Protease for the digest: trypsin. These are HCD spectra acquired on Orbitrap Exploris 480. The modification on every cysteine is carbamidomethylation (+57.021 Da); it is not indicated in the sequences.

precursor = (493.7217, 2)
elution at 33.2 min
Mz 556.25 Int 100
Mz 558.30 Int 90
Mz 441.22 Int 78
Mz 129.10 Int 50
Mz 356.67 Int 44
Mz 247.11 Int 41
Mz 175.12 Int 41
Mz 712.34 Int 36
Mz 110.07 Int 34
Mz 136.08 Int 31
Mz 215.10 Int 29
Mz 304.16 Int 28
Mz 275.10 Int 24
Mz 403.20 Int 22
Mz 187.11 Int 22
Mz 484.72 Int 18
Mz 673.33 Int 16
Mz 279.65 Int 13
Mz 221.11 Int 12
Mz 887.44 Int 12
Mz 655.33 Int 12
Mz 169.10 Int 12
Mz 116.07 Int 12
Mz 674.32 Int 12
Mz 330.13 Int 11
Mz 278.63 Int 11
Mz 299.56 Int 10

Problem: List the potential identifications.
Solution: (pyro)-QYGVDHER
Posterior probability: 0.99

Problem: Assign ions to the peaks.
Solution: imm H at 110.07; imm Y at 136.08; y1 at 175.12; internal VD-CO at 187.11; internal VD at 215.10; a2 at 247.11; b2 at 275.10; y4++ at 278.63; y2 at 304.16; y6++ at 356.67; y3 at 441.22; p-H2O++ at 484.72; y4 at 556.25; y5 at 655.33; y6 at 712.34

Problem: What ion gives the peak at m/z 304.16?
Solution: m/z 304.16 = y2; the last 2 residues (ER), charge 1+.

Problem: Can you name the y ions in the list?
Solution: y1, y2, y3, y4, y5 and y6.

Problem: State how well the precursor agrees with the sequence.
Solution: Against the calculated m/z of 493.7200, the error is +3.5 ppm.

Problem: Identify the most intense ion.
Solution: m/z: 556.25 | Ion: y4 | Description: the last 4 residues (DHER), charge 1+